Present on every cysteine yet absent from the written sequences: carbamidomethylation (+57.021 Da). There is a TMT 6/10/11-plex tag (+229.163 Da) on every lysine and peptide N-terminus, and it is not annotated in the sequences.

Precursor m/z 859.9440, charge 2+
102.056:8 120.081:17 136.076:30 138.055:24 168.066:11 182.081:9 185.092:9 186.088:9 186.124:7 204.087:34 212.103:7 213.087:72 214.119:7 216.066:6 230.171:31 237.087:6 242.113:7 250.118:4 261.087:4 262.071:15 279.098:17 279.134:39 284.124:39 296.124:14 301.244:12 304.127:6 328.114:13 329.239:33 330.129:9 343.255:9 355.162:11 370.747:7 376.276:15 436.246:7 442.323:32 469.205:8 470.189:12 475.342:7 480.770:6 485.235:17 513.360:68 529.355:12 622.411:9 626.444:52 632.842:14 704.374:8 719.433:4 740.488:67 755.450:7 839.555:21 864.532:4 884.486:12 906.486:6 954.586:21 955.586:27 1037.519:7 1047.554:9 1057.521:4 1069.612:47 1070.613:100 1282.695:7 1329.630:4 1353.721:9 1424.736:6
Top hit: VIAINVDDPDAANY
Estimated confidence: 0.99
Modified residues: only the fixed ones; Calculated monoisotopic mass: 1717.8726 Da; Mass error: +0.5 ppm; Intensity explained: 46%; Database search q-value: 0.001; Protein match: Inorganic pyrophosphatase (Ppa1, Q9D819); Species: Mus musculus; Neutral mass: 1717.873 Da; Termini: one end was not made by the enzyme; Residues whose order the peaks leave open: P9-A12
Matched peaks: [(136.076, "immonium Y"), (182.081, "y1"), (230.171, "whole tag"), (279.098, "y2-NH3"), (284.124, "int(PDA)"), (296.124, "y2"), (301.244, "a1"), (328.114, "int(DDP)"), (329.239, "b1"), (330.129, "int(VDD)"), (355.162, "int(PDAA)"), (442.323, "b2"), (469.205, "int(PDAAN)"), (513.360, "b3"), (626.444, "b4"), (740.488, "b5"), (839.555, "b6"), (954.586, "b7"), (1069.612, "b8")]

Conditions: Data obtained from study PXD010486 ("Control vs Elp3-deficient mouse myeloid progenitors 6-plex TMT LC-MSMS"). Sample from Mus musculus. The sample: material: bone marrow myeloid progenitor cells (Lineage- Sca1- Kit+); genotypes mixed: control (Elp3 floxed) and Elp3-deficient (Elp3 floxed vav-iCre), 3 each. The enzyme used for digestion was trypsin. MS instrument: Q Exactive.